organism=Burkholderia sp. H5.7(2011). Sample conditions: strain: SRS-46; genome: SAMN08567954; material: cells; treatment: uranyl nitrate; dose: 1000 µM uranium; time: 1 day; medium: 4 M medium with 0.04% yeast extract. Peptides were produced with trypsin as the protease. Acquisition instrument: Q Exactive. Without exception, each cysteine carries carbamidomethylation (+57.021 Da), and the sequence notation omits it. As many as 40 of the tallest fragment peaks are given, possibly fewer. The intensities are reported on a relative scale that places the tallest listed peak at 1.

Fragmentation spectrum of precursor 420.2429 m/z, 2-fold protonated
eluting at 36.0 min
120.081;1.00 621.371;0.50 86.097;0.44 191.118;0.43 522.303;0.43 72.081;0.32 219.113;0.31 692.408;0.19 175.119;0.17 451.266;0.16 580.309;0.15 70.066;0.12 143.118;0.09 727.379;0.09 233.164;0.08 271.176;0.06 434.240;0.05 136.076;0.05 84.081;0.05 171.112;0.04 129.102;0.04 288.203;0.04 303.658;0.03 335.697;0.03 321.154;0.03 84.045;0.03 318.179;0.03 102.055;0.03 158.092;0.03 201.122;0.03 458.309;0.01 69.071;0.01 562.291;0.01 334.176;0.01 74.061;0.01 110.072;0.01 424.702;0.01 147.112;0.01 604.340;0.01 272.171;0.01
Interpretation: FAVAYLR
Est. probability: 99%
Modified residues: none; Chemical formula: C41H62N10O9; Monoisotopic mass: 838.4701 Da; Error: +1.3 ppm; Explained intensity: 84%; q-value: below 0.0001; Source protein: Arginine--tRNA ligase (argS, A0AAW3NKN2); Protein positions: 254-260; Order not shown by the fragments: none
Annotated peaks:
120.081;1.00[imm F] 621.371;0.50[y5] 86.097;0.44[imm L/I] 191.118;0.43[a2] 522.303;0.43[y4] 72.081;0.32[imm V] 219.113;0.31[b2] 692.408;0.19[y6] 175.119;0.17[y1] 451.266;0.16[y3] 580.309;0.15[unknown] 70.066;0.12[unknown] 143.118;0.09[AV-CO internal] 727.379;0.09[unknown] 233.164;0.08[unknown] 271.176;0.06[y2-NH3] 434.240;0.05[y3-NH3] 136.076;0.05[imm Y] 84.081;0.05[unknown] 171.112;0.04[AV internal] 129.102;0.04[unknown] 288.203;0.04[y2] 303.658;0.03[unknown] 335.697;0.03[unknown] 321.154;0.03[unknown] 84.045;0.03[unknown] 318.179;0.03[b3] 102.055;0.03[unknown] 158.092;0.03[y1-NH3] 201.122;0.03[unknown] 458.309;0.01[unknown] 69.071;0.01[unknown] 562.291;0.01[unknown] 334.176;0.01[VAY internal] 74.061;0.01[unknown] 110.072;0.01[unknown] 424.702;0.01[unknown] 147.112;0.01[unknown] 604.340;0.01[y5-NH3] 272.171;0.01[unknown]